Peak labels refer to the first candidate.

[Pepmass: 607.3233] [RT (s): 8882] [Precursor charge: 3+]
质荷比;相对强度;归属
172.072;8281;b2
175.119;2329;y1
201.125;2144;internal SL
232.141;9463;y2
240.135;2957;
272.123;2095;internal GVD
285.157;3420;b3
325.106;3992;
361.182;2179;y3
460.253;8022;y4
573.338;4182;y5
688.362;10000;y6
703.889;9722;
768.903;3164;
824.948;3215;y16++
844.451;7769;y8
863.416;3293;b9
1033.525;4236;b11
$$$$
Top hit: GNLEGSLVALGVDIVEGR and a sodium ion in place of a proton (+21.982 Da), position not fixed by the fragments
Confidence: high
Protein match: Dihydrolipoyl dehydrogenase (DLDH2, B8LC90)
Measured neutral mass: 1818.948 Da

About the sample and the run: The sample: organism: Thalassiosira pseudonana; strain: CCMP1335; material: whole cells; treatment: cobalt added (no zinc); time: log phase; medium: EDTA-buffered trace metal seawater medium. The peptides come from proteins digested with trypsin. The peptides were measured on Q Exactive.